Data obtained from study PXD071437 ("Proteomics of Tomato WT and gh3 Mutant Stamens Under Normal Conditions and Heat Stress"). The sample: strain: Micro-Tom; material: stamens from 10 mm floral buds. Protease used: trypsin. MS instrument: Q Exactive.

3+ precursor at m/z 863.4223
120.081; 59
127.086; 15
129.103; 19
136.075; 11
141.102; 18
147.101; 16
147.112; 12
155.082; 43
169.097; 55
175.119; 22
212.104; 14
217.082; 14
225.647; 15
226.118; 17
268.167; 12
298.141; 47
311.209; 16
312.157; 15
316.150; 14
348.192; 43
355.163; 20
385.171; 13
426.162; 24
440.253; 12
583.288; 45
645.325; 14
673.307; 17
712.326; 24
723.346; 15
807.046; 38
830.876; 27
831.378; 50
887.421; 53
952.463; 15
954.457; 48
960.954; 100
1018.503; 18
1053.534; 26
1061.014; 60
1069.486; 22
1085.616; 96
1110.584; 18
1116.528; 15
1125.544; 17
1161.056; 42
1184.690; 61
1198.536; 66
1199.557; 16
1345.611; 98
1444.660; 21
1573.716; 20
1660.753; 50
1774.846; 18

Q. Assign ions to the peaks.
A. 175.12 -> y(1) +R, 583.29 -> y(5), 712.33 -> y(6) +E, 954.46 -> y(8) +NK, 1069.49 -> y(9) +D, 1198.54 -> y(10) +E, 1345.61 -> y(11) +F, 673.31 -> y(11)^2+, 1444.66 -> y(12) +V, 1573.72 -> y(13) +E, 1660.75 -> y(14) +S, 830.88 -> y(14)^2+, 887.42 -> y(15)^2+ +I, 960.95 -> y(16)^2+ +F, 1061.01 -> y(18)^2+ +SL, 1125.54 -> y(19)^2+ +E, 1161.06 -> y(20)^2+ +A, 268.17 -> b(3) +LGP, 1116.53 -> y(19)-H2O^2+, 127.09 -> internal GP-CO, 141.10 -> internal PA-CO, 155.08 -> internal GP, 169.10 -> internal PA, 217.08 -> internal ES, 226.12 -> internal GPA, 298.14 -> internal PAE, 316.15 -> internal SEV, 348.19 -> internal SLF, 355.16 -> internal GPAE, 385.17 -> internal PAES, 645.33 -> internal PAESLF, 120.08 -> F immonium, 136.08 -> Y immonium, 831.38 -> y(14)^2+ iso1

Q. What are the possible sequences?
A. LGPAESLFISEVFEDNKETGYSR, 99%

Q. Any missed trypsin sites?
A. 1, C-terminal to K17.

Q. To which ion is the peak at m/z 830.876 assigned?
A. m/z 830.876 is y(14)^2+: the last 14 residues (SEVFEDNKETGYSR), charge 2+.